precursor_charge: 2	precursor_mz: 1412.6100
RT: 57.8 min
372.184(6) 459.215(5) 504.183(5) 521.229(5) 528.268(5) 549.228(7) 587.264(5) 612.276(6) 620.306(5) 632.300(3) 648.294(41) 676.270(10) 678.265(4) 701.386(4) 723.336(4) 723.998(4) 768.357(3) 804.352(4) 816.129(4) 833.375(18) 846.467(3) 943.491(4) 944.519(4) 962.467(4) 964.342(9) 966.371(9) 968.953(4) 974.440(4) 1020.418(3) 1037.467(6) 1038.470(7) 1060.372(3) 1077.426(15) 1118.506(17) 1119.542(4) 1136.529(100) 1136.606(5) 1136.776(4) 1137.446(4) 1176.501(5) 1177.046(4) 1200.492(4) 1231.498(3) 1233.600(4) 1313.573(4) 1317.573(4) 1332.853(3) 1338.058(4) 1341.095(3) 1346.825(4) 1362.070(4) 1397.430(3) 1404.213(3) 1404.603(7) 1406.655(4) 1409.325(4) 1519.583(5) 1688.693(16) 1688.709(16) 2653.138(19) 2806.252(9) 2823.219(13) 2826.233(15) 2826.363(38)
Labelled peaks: {"y4": 372.184, "y5": 459.215, "y7": 676.270, "y9": 964.342, "y10": 1077.426, "y11": 1176.501, "y16": 1688.693, "b5": 549.228, "b6": 648.294, "b8": 833.375, "b10": 1037.467, "b11": 1136.529, "b11-H2O": 1118.506, "b10 isotope": 1038.470}
Best hit: C(+57.02)STSLVGQGFVPDGDQVLC(+57.02)QGC(+57.02)SQAGP
Reliability: 0.90
Calculated mass: 2823.2262 Da; Error: -7.4 ppm; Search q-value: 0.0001; Protein match: Four and a half LIM domains protein 3 (FHL3, Q13643); Residues: 254-280; Observed mass: 2823.205 Da; Residues the ladder does not order: C1-L5, G7-Q8, G9-F10, P12-Q16, C19-Q20, G21-C22, Q24-P27

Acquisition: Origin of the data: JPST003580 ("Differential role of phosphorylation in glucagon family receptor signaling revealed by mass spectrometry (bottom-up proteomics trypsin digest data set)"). The sample material stems from Homo sapiens. Conditions of this sample: strain: FreeStyle 293-F; material: cells; treatment: GIP (1-42); dose: 1 µM; time: 10 min. Proteolysis: trypsin.